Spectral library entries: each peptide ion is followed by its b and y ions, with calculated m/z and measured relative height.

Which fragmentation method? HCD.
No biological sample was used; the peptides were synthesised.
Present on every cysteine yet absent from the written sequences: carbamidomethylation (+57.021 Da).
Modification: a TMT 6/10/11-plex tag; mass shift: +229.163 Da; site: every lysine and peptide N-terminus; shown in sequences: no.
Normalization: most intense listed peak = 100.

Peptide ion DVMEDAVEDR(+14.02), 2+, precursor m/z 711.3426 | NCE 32
189.13/100 (y1)
304.16/57 (y2)
345.20/42 (b1)
433.20/3 (y3)
444.27/21 (b2)
532.27/3 (y4)
575.31/15 (b3)
603.31/57 (y5)
704.35/18 (b4)
718.34/10 (y6)
819.38/57 (b5)
847.38/6 (y7)
890.41/23 (b6)
978.42/11 (y8)
989.48/15 (b7)
1077.49/11 (y9)
1118.52/16 (b8)
1233.55/23 (b9)

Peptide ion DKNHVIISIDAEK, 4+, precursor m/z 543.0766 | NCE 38
288.68/1 (y3 2+)
318.52/22 (b4 3+)
345.20/3 (b1)
351.55/33 (b5 3+)
376.28/48 (y1)
389.24/14 (b6 3+)
408.75/12 (b3 2+)
426.94/2 (b7 3+)
455.95/3 (b8 3+)
477.28/100 (b4 2+)
505.32/27 (y2)
526.82/80 (b5 2+)
531.98/2 (b10 3+)
576.36/27 (y3)
583.36/36 (b6 2+)
639.90/11 (b7 2+)
683.42/5 (b8 2+)
691.38/35 (y4)
797.47/4 (b10 2+)
804.47/4 (y5)
891.50/8 (y6)
1004.58/3 (y7)

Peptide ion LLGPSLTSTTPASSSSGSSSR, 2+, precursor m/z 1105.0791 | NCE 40
175.12/15 (y1)
262.15/3 (y2)
343.25/100 (b1)
349.18/4 (y3)
436.22/3 (y4)
456.34/40 (b2)
493.24/6 (y5)
513.36/27 (b3)
580.27/7 (y6)
610.41/2 (b4)
667.30/5 (y7)
697.44/16 (b5)
754.33/6 (y8)
810.53/8 (b6)
841.36/6 (y9)
911.58/6 (b7)
912.40/2 (y10)
998.61/4 (b8)
1009.45/31 (y11)
1099.66/4 (b9)
1110.50/10 (y12)
1200.70/5 (b10)
1211.55/7 (y13)
1298.58/12 (y14)
1399.63/13 (y15)
1512.71/3 (y16)
1599.75/4 (y17)
1696.80/8 (y18)
1753.82/17 (y19)
1866.90/8 (y20)

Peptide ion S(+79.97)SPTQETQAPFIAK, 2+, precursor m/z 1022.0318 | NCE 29
376.28/80 (y1)
397.17/40 (b1)
447.31/61 (y2)
484.20/19 (b2)
560.40/22 (y3)
804.52/100 (y5)
810.36/10 (b5)
875.56/36 (y6)
939.40/10 (b6)
1003.61/14 (y7)
1104.66/22 (y8)
1168.51/8 (b8)
1233.70/10 (y9)
1239.55/19 (b9)
1361.76/5 (y10)
1559.86/9 (y12)
1646.90/9 (y13)